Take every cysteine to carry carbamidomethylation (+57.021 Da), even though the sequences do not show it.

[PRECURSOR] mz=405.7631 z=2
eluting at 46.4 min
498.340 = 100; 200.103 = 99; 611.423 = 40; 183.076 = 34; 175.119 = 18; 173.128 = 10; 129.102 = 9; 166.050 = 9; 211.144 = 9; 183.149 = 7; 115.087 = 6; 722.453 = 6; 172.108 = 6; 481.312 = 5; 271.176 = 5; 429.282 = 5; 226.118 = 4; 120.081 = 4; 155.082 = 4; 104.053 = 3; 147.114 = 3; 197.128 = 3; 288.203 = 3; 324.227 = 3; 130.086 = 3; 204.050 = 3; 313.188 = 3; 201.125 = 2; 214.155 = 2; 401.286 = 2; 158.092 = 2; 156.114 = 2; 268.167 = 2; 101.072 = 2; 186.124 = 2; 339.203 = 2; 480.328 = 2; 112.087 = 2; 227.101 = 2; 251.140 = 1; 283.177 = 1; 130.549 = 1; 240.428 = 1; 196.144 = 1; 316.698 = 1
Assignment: AQIPILR
Reliability: likely, 80%
Runners-up: something else - unlikely, 20%
Observed mass: 809.512 Da
Fragment assignments: y1 (175.119), y2 (288.203), y3 (401.286), y4 (498.340), y5 (611.423), b2 (200.103), b3 (313.188), y1-17 (158.092), y2-17 (271.176), y4-18 (480.328), y4-17 (481.312), y6-17 (722.453), b2-17 (183.076), a2 (172.108), internal IP-28 (183.149), internal IP (211.144), internal IPI (324.227), internal QIP (339.203), immonium Q (101.072), immonium R-17 (112.087)

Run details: The sample was digested using trypsin. The instrument was Q Exactive, and the fragmentation method was HCD.